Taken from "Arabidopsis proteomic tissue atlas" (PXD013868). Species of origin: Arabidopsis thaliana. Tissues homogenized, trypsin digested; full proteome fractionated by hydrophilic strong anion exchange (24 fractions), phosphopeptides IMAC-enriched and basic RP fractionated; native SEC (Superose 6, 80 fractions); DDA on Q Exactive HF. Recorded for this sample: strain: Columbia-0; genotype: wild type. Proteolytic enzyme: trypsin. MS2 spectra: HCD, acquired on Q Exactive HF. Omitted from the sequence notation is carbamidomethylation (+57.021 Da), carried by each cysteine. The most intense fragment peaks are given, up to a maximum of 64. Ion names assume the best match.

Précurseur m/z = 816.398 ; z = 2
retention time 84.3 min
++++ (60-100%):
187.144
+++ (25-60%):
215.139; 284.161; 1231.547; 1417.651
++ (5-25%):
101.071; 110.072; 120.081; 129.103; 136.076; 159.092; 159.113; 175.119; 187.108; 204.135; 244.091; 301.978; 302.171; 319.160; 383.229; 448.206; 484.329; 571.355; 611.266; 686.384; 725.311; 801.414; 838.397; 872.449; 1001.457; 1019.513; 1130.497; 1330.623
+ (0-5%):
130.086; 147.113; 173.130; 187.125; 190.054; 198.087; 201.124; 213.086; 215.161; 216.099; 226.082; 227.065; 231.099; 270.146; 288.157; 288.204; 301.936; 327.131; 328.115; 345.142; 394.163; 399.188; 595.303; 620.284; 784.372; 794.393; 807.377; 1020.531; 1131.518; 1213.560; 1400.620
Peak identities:
- 187.144: a2
- 215.139: b2
- 1231.547: y10
- 1417.651: y12
- 284.161: b3-H2O
- 1001.457: y8
- 725.311: y6
- 302.171: b3
- 838.397: y7
- 1130.497: y9
- 383.229: b4-H2O
- 136.076: imm(Y)
- 611.266: y5
- 319.160: y3
- 1330.623: y11
- 187.108: y2-NH3
- 129.103: y1-H2O
- 204.135: y2
- 448.206: y4
- 147.113: y1
- 201.124: int IS
- 288.157: int SVT
- 231.099: int TE
- 270.146: int SVT-H2O
- 213.086: int TE-H2O
- 130.086: y1-NH3
- 394.163: int TEY
- 1400.620: y12-NH3
- 794.393: b7
- 173.130: int IS-CO
Rank 1: TISVTEYLNYEDGK
Estimated confidence: near certain, 99%
Chemical formula: C72H110N16O27
Share of listed intensity explained: 72%
Bond coverage: 12 of 13
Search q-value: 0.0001
Precursor neutral mass: 1630.781 Da
Order not shown by the fragments: T1-I2